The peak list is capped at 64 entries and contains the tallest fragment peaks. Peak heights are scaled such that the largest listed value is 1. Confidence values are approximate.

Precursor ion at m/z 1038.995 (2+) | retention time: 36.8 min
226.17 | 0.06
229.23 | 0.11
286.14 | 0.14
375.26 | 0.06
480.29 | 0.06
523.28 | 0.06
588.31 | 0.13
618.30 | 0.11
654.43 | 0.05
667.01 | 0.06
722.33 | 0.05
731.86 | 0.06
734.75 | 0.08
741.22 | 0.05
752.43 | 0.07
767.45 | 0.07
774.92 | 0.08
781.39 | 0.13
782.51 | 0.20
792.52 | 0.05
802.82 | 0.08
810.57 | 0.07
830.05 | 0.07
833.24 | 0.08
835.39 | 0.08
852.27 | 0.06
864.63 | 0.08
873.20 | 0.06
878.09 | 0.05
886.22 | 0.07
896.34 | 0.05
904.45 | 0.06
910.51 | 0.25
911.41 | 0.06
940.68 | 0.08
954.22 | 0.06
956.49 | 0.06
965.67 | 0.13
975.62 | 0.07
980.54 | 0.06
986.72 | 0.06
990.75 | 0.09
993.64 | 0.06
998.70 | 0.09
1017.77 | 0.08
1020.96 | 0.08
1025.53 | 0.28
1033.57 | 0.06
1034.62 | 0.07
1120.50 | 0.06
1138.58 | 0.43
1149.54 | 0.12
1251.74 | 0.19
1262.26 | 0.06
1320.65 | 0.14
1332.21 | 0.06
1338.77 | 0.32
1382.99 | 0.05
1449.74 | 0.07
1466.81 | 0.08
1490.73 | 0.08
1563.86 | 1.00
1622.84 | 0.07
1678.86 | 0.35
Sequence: NNGIDPQSIIDEYGADTVR
ID confidence: confident
Alternative assignments: n/a
Mods: none
Calculated mass: 2075.9760 Da
Intensity explained: 59%
Cleavages seen: 13 of 18
Precursor neutral mass: 2075.975 Da
What each peak is: 1563.86 (y14), 1138.58 (y10), 1678.86 (y15), 1338.77 (y12), 1025.53 (y9), 910.51 (y8), 782.51 (y14^2), 1251.74 (y11), 1320.65 (y12-H2O), 286.14 (b3), 781.39 (y7), 1149.54 (b11-H2O), 229.23 (b2), 618.30 (y6), 1466.81 (y13), 1449.74 (y13-NH3), 1034.62 (b10-H2O), 1120.50 (y10-H2O), 911.41 (y8+i), 375.26 (y3), 722.33 (b7-NH3)

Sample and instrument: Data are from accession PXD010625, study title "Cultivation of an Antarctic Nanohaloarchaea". Sample details: run type: fraction series; organism: Candidatus Nanohaloarchaeum antarcticus with Halorubrum lacusprofundi (enrichment co-culture); material: cells (whole cell protein extract); extract: SDS-PAGE gel slice, in-gel trypsin digest; fraction: gel slice 95-175 kDa. Digestion: trypsin. Recorded on Orbitrap Fusion Lumos. The fragment scans are low resolution (about ±0.5 m/z).